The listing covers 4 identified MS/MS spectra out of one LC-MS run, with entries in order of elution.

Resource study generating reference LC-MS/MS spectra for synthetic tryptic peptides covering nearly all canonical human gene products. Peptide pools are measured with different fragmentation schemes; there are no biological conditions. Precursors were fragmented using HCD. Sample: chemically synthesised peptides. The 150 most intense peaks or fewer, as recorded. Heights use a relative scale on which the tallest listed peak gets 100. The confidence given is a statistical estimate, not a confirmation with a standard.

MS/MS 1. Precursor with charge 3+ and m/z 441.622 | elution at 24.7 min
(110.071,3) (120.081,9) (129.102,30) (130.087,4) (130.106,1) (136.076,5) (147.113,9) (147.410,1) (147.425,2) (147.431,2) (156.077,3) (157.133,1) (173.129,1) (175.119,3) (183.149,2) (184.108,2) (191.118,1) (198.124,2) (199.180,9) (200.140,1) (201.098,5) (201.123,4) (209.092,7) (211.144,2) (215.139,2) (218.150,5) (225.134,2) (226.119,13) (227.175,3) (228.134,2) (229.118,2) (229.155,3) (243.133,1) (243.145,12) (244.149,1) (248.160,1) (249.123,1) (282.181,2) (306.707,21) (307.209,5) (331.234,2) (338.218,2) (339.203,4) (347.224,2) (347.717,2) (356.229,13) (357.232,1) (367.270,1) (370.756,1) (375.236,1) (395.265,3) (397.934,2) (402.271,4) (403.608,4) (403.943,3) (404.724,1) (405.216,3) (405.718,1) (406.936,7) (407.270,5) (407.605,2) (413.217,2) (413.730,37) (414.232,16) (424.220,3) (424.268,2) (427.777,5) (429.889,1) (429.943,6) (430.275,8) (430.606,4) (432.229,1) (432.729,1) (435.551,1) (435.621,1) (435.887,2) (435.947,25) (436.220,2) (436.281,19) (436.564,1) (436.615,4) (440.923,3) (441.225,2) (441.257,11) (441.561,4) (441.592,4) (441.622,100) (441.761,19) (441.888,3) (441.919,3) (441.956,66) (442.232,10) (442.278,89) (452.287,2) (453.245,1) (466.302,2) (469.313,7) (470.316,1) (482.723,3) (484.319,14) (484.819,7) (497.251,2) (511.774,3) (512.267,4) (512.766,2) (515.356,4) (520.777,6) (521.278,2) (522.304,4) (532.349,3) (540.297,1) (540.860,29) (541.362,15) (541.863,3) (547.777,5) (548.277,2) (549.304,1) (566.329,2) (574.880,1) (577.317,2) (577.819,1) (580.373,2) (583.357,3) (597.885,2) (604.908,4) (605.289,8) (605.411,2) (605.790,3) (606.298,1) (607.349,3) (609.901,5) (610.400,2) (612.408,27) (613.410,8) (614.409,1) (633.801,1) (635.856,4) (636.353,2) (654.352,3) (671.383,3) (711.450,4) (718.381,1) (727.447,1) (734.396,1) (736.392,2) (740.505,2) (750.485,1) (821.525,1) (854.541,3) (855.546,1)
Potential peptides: {"NKIINKPLAIAK": "99%"}
Chemical formula: C61H111N17O15 | Monoisotopic mass: 1321.8446 Da | Measured neutral mass: 1321.844 Da
Fragment matches:
m/z 129.102: y1-H2O+
m/z 130.087: y1-NH3+
m/z 130.106: y1-H2O+ iso1
m/z 147.113: y1+
m/z 183.149: internal PL-CO
m/z 199.180: internal II-CO
m/z 200.140: y2-H2O+
m/z 201.123: y2-NH3+
m/z 211.144: internal PL
m/z 218.150: y2+
m/z 225.134: b2-H2O+
m/z 226.119: b2-NH3+
m/z 227.175: internal II
m/z 228.134: internal IN
m/z 243.145: b2+
m/z 244.149: b2+ iso1
m/z 282.181: internal PLA
m/z 306.707: y6++
m/z 307.209: y6++ iso1
m/z 331.234: y3+
m/z 338.218: b3-H2O+
m/z 339.203: b3-NH3+
m/z 347.224: b6-H2O++
m/z 347.717: b6-NH3++
m/z 356.229: b3+
m/z 357.232: b3+ iso1
m/z 370.756: y7++
m/z 395.265: internal PLAI
m/z 402.271: y4+
m/z 403.608: y11+++
m/z 403.943: y11+++ iso1
m/z 427.777: y8++
m/z 435.621: p-H2O+++
m/z 435.947: p-NH3+++
m/z 436.281: p-NH3+++ iso1
m/z 436.615: p-NH3+++ iso2
m/z 441.622: p+++
m/z 452.287: b4-NH3+
m/z 466.302: internal PLAIA
m/z 469.313: b4+
m/z 470.316: b4+ iso1
m/z 484.319: y9++
m/z 484.819: y9++ iso1
m/z 515.356: y5+
m/z 532.349: y10-NH3++
m/z 540.860: y10++
m/z 541.362: y10++ iso1
m/z 541.863: y10++ iso2
m/z 566.329: b5-NH3+
m/z 583.357: b5+
m/z 604.908: y11++
m/z 605.411: y11++ iso1
m/z 612.408: y6+
m/z 613.410: y6+ iso1
m/z 614.409: y6+ iso2
m/z 711.450: b6+
m/z 740.505: y7+
m/z 854.541: y8+
m/z 855.546: y8+ iso1

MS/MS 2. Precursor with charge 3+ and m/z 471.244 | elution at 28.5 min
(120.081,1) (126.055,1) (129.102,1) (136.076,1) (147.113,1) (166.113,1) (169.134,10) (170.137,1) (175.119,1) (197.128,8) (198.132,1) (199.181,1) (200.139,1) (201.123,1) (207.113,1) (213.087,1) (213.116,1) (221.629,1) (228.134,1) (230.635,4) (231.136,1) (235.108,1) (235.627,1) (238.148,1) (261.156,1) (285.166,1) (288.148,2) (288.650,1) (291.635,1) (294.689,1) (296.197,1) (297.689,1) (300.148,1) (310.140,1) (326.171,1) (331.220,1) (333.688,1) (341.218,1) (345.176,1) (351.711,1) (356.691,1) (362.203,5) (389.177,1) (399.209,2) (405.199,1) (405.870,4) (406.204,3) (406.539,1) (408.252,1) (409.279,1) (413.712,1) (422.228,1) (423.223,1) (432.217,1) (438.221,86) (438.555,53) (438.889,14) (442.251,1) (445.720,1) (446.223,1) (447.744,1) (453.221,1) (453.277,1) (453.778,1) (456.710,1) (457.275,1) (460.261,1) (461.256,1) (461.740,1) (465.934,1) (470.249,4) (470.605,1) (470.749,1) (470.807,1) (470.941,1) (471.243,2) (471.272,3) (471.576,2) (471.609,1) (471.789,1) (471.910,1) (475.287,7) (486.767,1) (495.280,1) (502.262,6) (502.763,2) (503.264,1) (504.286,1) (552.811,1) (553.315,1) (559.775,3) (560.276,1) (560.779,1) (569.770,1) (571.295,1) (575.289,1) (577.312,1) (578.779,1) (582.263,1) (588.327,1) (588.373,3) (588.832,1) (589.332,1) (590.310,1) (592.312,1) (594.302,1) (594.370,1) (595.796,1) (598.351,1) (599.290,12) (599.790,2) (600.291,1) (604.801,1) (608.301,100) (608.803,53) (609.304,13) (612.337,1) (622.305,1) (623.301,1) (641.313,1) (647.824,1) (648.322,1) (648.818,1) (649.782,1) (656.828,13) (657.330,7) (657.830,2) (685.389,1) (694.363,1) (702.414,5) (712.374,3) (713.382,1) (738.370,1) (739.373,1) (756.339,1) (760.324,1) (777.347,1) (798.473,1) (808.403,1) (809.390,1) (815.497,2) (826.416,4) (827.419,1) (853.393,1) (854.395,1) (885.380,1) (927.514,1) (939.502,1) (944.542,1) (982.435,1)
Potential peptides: {"VPPDILSDDERR": "99%"}
Chemical formula: C59H98N18O22 | Monoisotopic mass: 1410.7103 Da | Measured neutral mass: 1410.710 Da
Fragment matches:
m/z 166.113: y2++
m/z 169.134: a2+
m/z 170.137: a2+ iso1
m/z 175.119: y1+
m/z 197.128: b2+
m/z 198.132: b2+ iso1
m/z 201.123: internal LS
m/z 213.087: internal PD
m/z 221.629: y3-H2O++
m/z 230.635: y3++
m/z 231.136: y3++ iso1
m/z 288.148: y4++
m/z 288.650: y4++ iso1
m/z 310.140: internal PPD
m/z 326.171: internal PDI
m/z 331.220: y2+
m/z 389.177: y6++
m/z 405.870: y10+++
m/z 406.204: y10+++ iso1
m/z 406.539: y10+++ iso2
m/z 423.223: internal PPDI
m/z 438.221: y11+++
m/z 438.555: y11+++ iso1
m/z 438.889: y11+++ iso2
m/z 442.251: y3-H2O+
m/z 445.720: y7++
m/z 446.223: y7++ iso1
m/z 460.261: y3+
m/z 471.243: p+++
m/z 471.576: p+++ iso1
m/z 471.910: p+++ iso2
m/z 502.262: y8++
m/z 502.763: y8++ iso1
m/z 503.264: y8++ iso2
m/z 504.286: b5-H2O+
m/z 559.775: y9++
m/z 560.276: y9++ iso1
m/z 560.779: y9++ iso2
m/z 575.289: y4+
m/z 599.290: y10-H2O++
m/z 599.790: y10-H2O++ iso1
m/z 600.291: y10-H2O++ iso2
m/z 608.301: y10++
m/z 608.803: y10++ iso1
m/z 609.304: y10++ iso2
m/z 641.313: internal PDILSD
m/z 647.824: y11-H2O++
m/z 648.322: y11-H2O++ iso1
m/z 648.818: y11-H2O++ iso2
m/z 656.828: y11++
m/z 657.330: y11++ iso1
m/z 657.830: y11++ iso2
m/z 760.324: y6-NH3+
m/z 777.347: y6+

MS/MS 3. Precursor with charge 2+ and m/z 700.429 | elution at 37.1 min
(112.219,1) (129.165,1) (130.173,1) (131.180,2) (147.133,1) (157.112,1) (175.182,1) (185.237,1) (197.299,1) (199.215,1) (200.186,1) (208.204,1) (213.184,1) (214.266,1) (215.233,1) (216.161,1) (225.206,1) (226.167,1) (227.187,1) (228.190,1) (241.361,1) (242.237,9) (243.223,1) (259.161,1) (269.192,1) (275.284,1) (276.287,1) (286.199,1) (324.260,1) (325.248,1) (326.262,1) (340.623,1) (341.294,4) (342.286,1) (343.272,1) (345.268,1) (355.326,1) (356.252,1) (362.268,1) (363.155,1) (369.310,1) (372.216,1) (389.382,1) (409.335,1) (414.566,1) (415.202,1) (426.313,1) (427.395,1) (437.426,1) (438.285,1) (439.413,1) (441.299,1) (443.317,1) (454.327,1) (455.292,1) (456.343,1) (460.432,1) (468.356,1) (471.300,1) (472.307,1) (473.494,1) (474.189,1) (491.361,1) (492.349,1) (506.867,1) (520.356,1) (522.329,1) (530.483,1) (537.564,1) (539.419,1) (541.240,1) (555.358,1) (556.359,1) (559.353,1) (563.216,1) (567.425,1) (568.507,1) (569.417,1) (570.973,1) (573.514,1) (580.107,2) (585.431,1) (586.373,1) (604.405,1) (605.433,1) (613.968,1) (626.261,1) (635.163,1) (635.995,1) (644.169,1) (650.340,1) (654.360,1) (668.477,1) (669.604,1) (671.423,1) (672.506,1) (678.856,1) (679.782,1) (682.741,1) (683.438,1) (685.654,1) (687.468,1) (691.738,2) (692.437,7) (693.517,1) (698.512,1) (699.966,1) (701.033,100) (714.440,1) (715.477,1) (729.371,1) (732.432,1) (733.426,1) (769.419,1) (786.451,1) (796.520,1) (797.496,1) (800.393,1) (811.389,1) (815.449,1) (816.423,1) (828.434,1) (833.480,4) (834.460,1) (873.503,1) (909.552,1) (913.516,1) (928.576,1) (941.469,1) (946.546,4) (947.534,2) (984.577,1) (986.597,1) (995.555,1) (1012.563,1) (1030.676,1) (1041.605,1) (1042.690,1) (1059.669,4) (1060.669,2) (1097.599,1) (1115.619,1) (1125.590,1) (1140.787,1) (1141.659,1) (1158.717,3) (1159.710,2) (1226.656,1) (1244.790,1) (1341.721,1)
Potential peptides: {"LQVLLTQIESKK": "90%"}
Chemical formula: C63H114N16O19 | Monoisotopic mass: 1398.8446 Da | Measured neutral mass: 1398.843 Da
Fragment matches:
m/z 732.432: y6+
m/z 815.449: y7-H2O+
m/z 833.480: y7+
m/z 946.546: y8+
m/z 1158.717: y10+
m/z 1159.710: y10+ iso1

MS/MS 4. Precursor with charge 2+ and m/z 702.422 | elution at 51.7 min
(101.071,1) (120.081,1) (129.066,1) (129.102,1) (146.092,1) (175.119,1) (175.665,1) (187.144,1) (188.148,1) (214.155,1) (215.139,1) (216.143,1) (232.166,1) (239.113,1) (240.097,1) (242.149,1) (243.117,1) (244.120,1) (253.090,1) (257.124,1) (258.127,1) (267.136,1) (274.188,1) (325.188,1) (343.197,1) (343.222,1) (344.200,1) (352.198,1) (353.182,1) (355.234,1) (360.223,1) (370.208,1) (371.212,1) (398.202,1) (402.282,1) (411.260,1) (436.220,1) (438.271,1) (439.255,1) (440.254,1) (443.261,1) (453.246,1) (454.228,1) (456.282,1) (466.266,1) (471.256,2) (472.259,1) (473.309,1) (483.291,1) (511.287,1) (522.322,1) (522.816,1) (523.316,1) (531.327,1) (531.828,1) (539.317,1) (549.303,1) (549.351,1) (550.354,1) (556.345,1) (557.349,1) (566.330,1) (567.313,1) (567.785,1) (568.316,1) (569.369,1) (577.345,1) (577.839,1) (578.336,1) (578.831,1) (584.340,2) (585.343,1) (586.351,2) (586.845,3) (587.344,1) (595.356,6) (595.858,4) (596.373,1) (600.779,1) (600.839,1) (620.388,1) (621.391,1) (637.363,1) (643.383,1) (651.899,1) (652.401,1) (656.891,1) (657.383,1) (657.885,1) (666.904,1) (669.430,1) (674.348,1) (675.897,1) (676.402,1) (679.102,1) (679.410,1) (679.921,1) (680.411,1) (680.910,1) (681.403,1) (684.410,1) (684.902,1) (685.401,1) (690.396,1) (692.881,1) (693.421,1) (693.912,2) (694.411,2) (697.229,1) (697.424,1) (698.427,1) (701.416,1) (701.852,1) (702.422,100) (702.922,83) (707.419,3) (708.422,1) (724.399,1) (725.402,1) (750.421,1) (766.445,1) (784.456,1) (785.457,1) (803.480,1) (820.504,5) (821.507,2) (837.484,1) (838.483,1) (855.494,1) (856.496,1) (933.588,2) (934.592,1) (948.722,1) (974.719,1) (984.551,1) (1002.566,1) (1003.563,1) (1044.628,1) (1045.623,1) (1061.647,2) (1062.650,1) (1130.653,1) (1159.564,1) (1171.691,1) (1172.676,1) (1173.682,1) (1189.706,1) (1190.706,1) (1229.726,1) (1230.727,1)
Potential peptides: {"TLQQILSAFKVR": "99%"}
Chemical formula: C64H110N18O17 | Monoisotopic mass: 1402.8296 Da | Measured neutral mass: 1402.829 Da
Fragment matches:
m/z 101.071: imm(Q)
m/z 120.081: imm(F)
m/z 175.119: y1+
m/z 187.144: a2+
m/z 188.148: a2+ iso1
m/z 214.155: internal LQ-CO
m/z 215.139: b2+
m/z 216.143: b2+ iso1
m/z 242.149: internal LQ
m/z 257.124: internal QQ
m/z 258.127: internal QQ iso1
m/z 274.188: y2+
m/z 325.188: b3-H2O+
m/z 343.197: b3+
m/z 344.200: b3+ iso1
m/z 355.234: internal QIL
m/z 370.208: internal LQQ
m/z 371.212: internal LQQ iso1
m/z 402.282: y3+
m/z 443.261: a4+
m/z 453.246: b4-H2O+
m/z 454.228: b4-NH3+
m/z 471.256: b4+
m/z 472.259: b4+ iso1
m/z 483.291: internal LQQI
m/z 522.322: y9-H2O++
m/z 522.816: y9-NH3++
m/z 523.316: y9-NH3++ iso1
m/z 531.327: y9++
m/z 531.828: y9++ iso1
m/z 549.351: y4+
m/z 550.354: y4+ iso1
m/z 556.345: a5+
m/z 557.349: a5+ iso1
m/z 566.330: b5-H2O+
m/z 567.313: b5-NH3+
m/z 568.316: b5-NH3+ iso1
m/z 584.340: b5+
m/z 585.343: b5+ iso1
m/z 586.351: y10-H2O++
m/z 586.845: y10-NH3++
m/z 587.344: y10-NH3++ iso1
m/z 595.356: y10++
m/z 595.858: y10++ iso1
m/z 620.388: y5+
m/z 621.391: y5+ iso1
m/z 643.383: y11-NH3++
m/z 651.899: y11++
m/z 652.401: y11++ iso1
m/z 669.430: a6+
m/z 679.410: b6-H2O+
m/z 690.396: y6-NH3+
m/z 693.421: p-H2O++
m/z 693.912: p-NH3++
m/z 694.411: p-NH3++ iso1
m/z 697.424: b6+
m/z 698.427: b6+ iso1
m/z 702.422: p++
m/z 702.922: p++ iso1
m/z 707.419: y6+
m/z 708.422: y6+ iso1
m/z 766.445: b7-H2O+
m/z 784.456: b7+
m/z 785.457: b7+ iso1
m/z 803.480: y7-NH3+
m/z 820.504: y7+
m/z 821.507: y7+ iso1
m/z 837.484: b8-H2O+
m/z 838.483: b8-H2O+ iso1
m/z 855.494: b8+
m/z 856.496: b8+ iso1
m/z 933.588: y8+
m/z 934.592: y8+ iso1
m/z 984.551: b9-H2O+
m/z 1002.566: b9+
m/z 1003.563: b9+ iso1
m/z 1044.628: y9-NH3+
m/z 1045.623: y9-NH3+ iso1
m/z 1061.647: y9+
m/z 1062.650: y9+ iso1
m/z 1130.653: b10+
m/z 1171.691: y10-H2O+
m/z 1172.676: y10-NH3+
m/z 1173.682: y10-NH3+ iso1
m/z 1189.706: y10+
m/z 1190.706: y10+ iso1
m/z 1229.726: b11+
m/z 1230.727: b11+ iso1